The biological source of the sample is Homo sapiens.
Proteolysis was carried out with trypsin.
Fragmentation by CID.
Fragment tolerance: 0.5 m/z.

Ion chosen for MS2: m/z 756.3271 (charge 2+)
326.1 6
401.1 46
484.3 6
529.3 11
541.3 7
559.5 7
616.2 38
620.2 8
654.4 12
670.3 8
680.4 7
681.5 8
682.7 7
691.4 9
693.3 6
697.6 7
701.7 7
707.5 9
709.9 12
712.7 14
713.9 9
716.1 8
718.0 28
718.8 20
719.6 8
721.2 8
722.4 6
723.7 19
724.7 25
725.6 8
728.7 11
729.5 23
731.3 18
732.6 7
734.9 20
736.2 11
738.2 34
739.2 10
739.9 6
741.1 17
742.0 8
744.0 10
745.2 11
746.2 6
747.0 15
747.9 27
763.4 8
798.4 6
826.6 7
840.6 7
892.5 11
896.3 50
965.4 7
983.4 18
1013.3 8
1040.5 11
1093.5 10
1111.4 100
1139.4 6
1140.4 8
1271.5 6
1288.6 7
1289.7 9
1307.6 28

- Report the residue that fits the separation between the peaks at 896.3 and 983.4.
  That is a gap of 87.1, so it matches serine (S) (residue mass 87.0).

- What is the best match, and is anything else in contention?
  VEFDEEFSGAPVEG
How sure: 99%

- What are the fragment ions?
  y4 (401.1) | y6 (529.3) | y7 (616.2) | b5 (620.2) | a6 (721.2) | b6-H2O (731.3) | y8 (763.4) | y9 (892.5) | b7 (896.3) | b8-H2O (965.4) | b8 (983.4) | b9 (1040.5) | b10 (1111.4) | b12 (1307.6)

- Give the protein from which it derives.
  DNA topoisomerase 2-beta (TOP2B, Q02880), residues 1272 to 1285.

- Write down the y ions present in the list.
  y4, y6, y7, y8 and y9.